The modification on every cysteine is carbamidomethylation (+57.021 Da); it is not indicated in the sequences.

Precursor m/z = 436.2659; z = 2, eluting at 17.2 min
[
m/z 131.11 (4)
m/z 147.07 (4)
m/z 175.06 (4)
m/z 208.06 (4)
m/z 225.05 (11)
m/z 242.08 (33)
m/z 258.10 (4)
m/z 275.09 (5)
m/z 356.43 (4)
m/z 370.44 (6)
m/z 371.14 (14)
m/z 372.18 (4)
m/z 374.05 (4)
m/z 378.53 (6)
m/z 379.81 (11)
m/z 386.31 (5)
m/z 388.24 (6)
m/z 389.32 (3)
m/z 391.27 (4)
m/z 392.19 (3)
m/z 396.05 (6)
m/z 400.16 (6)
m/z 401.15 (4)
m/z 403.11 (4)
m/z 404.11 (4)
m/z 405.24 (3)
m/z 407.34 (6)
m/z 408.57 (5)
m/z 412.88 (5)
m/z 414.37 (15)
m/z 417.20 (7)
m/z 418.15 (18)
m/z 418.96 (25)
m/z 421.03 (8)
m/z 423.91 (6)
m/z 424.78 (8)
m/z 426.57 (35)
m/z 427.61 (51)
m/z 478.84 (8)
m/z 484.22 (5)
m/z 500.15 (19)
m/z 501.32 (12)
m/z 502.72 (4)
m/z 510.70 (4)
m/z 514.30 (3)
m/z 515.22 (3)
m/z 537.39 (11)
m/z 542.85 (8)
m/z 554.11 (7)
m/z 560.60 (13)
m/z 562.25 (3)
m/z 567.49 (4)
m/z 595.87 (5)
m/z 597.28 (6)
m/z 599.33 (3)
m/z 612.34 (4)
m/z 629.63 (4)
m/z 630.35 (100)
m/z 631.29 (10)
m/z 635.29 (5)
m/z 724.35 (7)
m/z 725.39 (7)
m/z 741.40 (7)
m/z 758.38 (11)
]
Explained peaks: 147.07 y1, 225.05 b2-NH3, 242.08 b2, 258.10 y2-NH3, 275.09 y2, 371.14 b3, 372.18 b3 13C, 379.81 y6++, 388.24 y3, 427.61 precursor-H2O++, 501.32 y4, 597.28 b5, 612.34 y5-H2O, 630.35 y5, 631.29 y5 13C, 725.39 b6, 741.40 y6-NH3, 758.38 y6
First choice: LQELIQK
Conf.: 90%
Modifications: none
Formula: C39H70N10O12
Precursor mass error: -0.3 ppm
Explained intensity: 48%
Order taken from the database: none

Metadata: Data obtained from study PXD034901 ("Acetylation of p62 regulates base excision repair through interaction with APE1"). Species of origin: Homo sapiens. Conditions of this sample: material: cells; genotype: Flag-p62 K264Q (acetylation-mimic) expression; treatment: pull-down bait Flag-p62-K264Q; extract: Flag-M2 affinity purification. Proteins were cut into peptides with trypsin. Fragmentation: CID; instrument: LTQ Orbitrap Elite. Fragment m/z values are accurate only to about 0.5.